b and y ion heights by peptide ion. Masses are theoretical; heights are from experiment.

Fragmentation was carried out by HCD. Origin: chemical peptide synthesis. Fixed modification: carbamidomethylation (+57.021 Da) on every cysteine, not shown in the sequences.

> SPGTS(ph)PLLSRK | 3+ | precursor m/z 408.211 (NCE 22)
```
147.113: 9% y1
185.092: 28% b2
195.627: 2% y3^2
252.169: 9% y4^2
343.161: 2% b4
357.237: 42% y6^2
390.246: 35% y3
440.736: 5% y7^2
491.260: 21% y8^2
503.330: 63% y4
510.160: 5% b5
519.771: 100% y9^2
568.297: 44% y10^2
607.212: 5% b6
616.414: 5% y5
713.467: 16% y6
720.296: 9% b7
```

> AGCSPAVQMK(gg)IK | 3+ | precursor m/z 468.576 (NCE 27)
```
129.066: 14% b2
147.113: 22% y1
260.197: 18% y2
289.096: 15% b3
317.191: 3% y4^2
376.129: 12% b4
381.221: 6% y5^2
430.755: 4% y6^2
473.181: 19% b5
502.335: 46% y3
514.800: 36% y8^2
544.218: 92% b6
558.316: 20% y9^2
633.375: 100% y4
638.331: 6% y10^2
643.287: 22% b7
761.434: 78% y5
771.345: 10% b8
860.502: 20% y6
931.539: 7% y7
1028.592: 11% y8
```

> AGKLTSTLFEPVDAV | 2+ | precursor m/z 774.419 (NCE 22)
```
118.086: 3% y1
189.123: 12% y2
257.161: 3% b3
304.150: 16% y3
370.245: 5% b4
403.219: 2% y4
471.293: 13% b5
500.271: 100% y5
524.787: 4% b10^2
558.325: 6% b6
573.314: 6% b11^2
622.848: 7% b12^2
629.314: 23% y6
659.372: 8% b7
680.361: 39% b13^2
715.880: 40% b14^2
772.456: 17% b8
776.383: 10% y7
889.467: 5% y8
919.525: 23% b9
990.514: 3% y9
1048.567: 61% b10
1077.546: 4% y10
1178.594: 1% y11
1244.688: 16% b12
1359.715: 5% b13
```

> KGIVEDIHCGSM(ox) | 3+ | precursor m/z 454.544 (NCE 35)
```
166.053: 100% y1
186.124: 10% b2
253.085: 12% y2
264.163: 2% b5^2
299.208: 26% b3
310.107: 1% y3
398.276: 34% b4
446.748: 21% b8^2
470.137: 4% y4
526.763: 15% b9^2
527.319: 7% b5
555.274: 21% b10^2
598.790: 11% b11^2
607.196: 6% y5
642.346: 46% b6
755.430: 17% b7
835.307: 2% y7
892.489: 10% b8
964.350: 2% y8
```

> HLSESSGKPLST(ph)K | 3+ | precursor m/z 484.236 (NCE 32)
```
147.113: 34% y1
251.150: 100% b2
313.151: 6% y5^2
338.182: 10% b3
413.706: 5% b8^2
449.226: 12% y8^2
462.233: 22% b9^2
467.225: 32% b4
518.775: 41% b10^2
554.257: 31% b5
562.291: 6% b11^2
625.296: 29% y5
641.289: 23% b6
698.310: 62% b7
826.405: 39% b8
```

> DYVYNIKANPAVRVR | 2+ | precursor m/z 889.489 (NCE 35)
```
175.119: 28% y1
274.187: 7% y2
279.098: 100% b2
378.166: 67% b3
430.288: 5% y3
441.767: 2% y8^2
505.815: 14% y9^2
529.357: 2% y4
541.229: 12% b4
562.357: 12% y10^2
600.394: 1% y5
619.378: 14% y11^2
655.272: 8% b5
697.447: 22% y6
700.910: 26% y12^2
750.444: 12% y13^2
752.899: 1% b13^2
768.356: 8% b6
811.490: 14% y7
831.976: 77% y14^2
882.527: 26% y8
967.488: 4% b8
1010.622: 25% y9
1123.706: 6% y10
1237.749: 10% y11
1400.812: 8% y12
1504.791: 2% b13
1603.859: 2% b14
```

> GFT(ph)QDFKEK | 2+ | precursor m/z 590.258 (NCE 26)
```
147.113: 50% y1
205.097: 57% b2
276.155: 41% y2
386.111: 35% b3
397.706: 8% y6^2
404.250: 31% y3
488.213: 22% y7^2
551.319: 66% y4
561.747: 11% y8^2
629.197: 20% b5
666.346: 100% y5
776.265: 4% b6
794.404: 88% y6
904.360: 5% b7
975.418: 23% y7
1033.403: 15% b8
```

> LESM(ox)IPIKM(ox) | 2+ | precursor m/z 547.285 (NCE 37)
```
166.053: 20% y1
243.134: 28% b2
294.148: 62% y2
330.166: 9% b3
407.232: 6% y3
477.201: 10% b4
504.285: 100% y4
590.285: 1% b5
617.369: 17% y5
687.338: 1% b6
764.404: 2% y6
851.437: 11% y7
980.479: 3% y8
```

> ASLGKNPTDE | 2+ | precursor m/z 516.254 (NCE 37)
```
148.060: 54% y1
159.076: 50% b2
263.087: 61% y2
272.160: 1% b3
329.182: 5% b4
364.135: 10% y3
437.219: 5% y8^2
457.277: 7% b5
461.188: 100% y4
571.320: 25% b6
575.231: 19% y5
703.326: 8% y6
760.347: 54% y7
769.420: 2% b8
873.431: 11% y8
884.447: 1% b9
960.463: 2% y9
```

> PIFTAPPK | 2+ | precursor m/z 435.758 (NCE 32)
```
147.113: 23% y1
211.144: 28% b2
244.166: 26% y2
341.218: 100% y3
358.213: 4% b3
412.255: 13% y4
459.260: 3% b4
513.303: 8% y5
530.297: 8% b5
627.350: 2% b6
660.372: 46% y6
773.456: 17% y7
```

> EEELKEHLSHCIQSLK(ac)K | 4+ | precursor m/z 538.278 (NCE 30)
```
147.113: 34% y1
259.092: 10% b2
259.171: 2% y4^2
317.218: 40% y2
379.742: 3% y6^2
411.535: 3% b10^3
430.302: 18% y3
459.758: 9% y7^2
464.919: 2% y11^3
502.573: 11% b12^3
517.334: 100% y4
550.631: 21% y13^3
571.803: 17% y9^2
588.326: 25% y14^3
616.799: 11% b10^2
631.340: 20% y15^3
645.393: 78% y5
753.356: 8% b12^2
758.477: 19% y6
761.396: 10% y12^2
825.443: 4% y13^2
917.444: 10% b15^2
918.508: 11% y7
```

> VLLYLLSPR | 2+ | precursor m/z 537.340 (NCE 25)
```
175.119: 2% y1
213.160: 94% b2
272.172: 9% y2
293.190: 1% y5^2
326.244: 35% b3
359.204: 39% y3
374.721: 2% y6^2
431.263: 13% y7^2
472.288: 54% y4
487.805: 3% y8^2
489.307: 15% b4
585.372: 65% y5
602.391: 11% b5
715.475: 5% b6
748.435: 91% y6
861.519: 100% y7
974.603: 7% y8
```

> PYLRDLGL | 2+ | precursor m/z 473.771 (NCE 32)
```
132.102: 21% y1
189.123: 9% y2
261.123: 11% b2
323.171: 21% b5^2
379.713: 3% b6^2
408.224: 3% b7^2
417.234: 5% y4
530.309: 2% b4
573.336: 17% y5
645.336: 13% b5
686.420: 74% y6
758.420: 7% b6
815.441: 18% b7
849.483: 100% y7
```